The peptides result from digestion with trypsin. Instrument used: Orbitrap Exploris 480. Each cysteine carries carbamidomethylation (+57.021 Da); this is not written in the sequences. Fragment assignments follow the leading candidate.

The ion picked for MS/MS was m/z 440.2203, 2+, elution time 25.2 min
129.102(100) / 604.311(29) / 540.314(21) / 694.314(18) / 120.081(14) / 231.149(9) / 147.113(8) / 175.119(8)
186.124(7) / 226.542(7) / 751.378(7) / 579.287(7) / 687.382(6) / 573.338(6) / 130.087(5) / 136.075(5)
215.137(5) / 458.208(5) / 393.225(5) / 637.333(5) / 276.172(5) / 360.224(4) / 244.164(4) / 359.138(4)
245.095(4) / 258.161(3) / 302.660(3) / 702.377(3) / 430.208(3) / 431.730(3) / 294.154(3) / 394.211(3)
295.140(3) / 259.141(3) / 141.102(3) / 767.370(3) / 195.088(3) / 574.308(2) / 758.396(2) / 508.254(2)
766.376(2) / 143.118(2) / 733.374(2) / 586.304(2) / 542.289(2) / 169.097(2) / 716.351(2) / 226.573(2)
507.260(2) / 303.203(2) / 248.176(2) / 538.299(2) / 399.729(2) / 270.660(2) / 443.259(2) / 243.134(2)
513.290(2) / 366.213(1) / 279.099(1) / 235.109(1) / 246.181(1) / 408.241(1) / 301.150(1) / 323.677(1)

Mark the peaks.
175.119 -> y1 | 393.225 -> y3 | 508.254 -> y4 | 579.287 -> y5 | 694.314 -> y6 | 186.124 -> b2 | 301.150 -> b3 | 169.097 -> b2-NH3 | 120.081 -> imm F

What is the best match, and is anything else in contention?
GKDADAFR
Estimated confidence: almost certain

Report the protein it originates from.
ABC-type sugar transport system, periplasmic component (Ferpe_0452, H9UAP9), residues 253 to 260; the same sequence is also encoded elsewhere (other genes: 1).